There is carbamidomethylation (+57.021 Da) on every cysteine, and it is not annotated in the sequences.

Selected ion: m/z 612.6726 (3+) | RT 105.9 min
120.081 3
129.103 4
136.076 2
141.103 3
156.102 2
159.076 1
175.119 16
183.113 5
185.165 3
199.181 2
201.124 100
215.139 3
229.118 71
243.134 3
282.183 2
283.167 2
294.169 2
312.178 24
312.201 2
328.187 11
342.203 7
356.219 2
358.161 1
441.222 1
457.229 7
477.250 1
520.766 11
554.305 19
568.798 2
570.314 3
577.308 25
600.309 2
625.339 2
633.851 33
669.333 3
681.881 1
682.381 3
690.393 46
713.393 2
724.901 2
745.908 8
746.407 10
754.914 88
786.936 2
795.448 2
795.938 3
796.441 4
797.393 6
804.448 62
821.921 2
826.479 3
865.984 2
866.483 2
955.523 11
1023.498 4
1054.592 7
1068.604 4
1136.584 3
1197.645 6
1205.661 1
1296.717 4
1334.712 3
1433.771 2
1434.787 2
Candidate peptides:
1. DLVELLLSRGADIEHR	99%
Elemental formula: C79H134N24O26; Theoretical neutral mass: 1834.9901 Da; Intensity explained: 87%; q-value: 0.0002; Source protein: Ankyrin repeat domain-containing protein 17 isoform X1 (LOC113496677, A0A7E5VUF2); Position in protein: 1272-1287; Species: Trichoplusia ni; Observed mass: 1834.996 Da; Order taken from the database: D1-L2, G10-A11
Ions assigned:
- 201.124: a2+
- 754.914: y13++
- 229.118: b2+
- 804.448: y14++
- 690.393: y12++
- 633.851: y11++
- 577.308: y10++
- 312.178: y2+
- 554.305: y4+
- 175.119: y1+
- 520.766: y9++
- 328.187: b3+
- 746.407: y13-NH3++
- 745.908: y13-H2O++
- 457.229: b4+
- 342.203: int(LVE)
- 797.393: y7+
- 1023.498: y9-NH3+
- 796.441: y14-NH3++ 13C
- 795.938: y14-NH3++
- 669.333: y5+
- 570.314: b5+
- 243.134: int(EL)
- 215.139: int(EL-CO)
- 1136.584: y10-NH3+
- 568.798: y10-NH3++
- 625.339: y11-NH3++
- 795.448: y14-H2O++
- 356.219: int(ELL)
- 294.169: y2-H2O+
- 441.222: y3+
- 358.161: int(DIE)
- 681.881: y12-NH3++
- 477.250: y8++

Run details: Sample from Trichoplusia ni. Proteolytic enzyme: Asp-N. MS/MS on Orbitrap Exploris 480, fragmentation by HCD.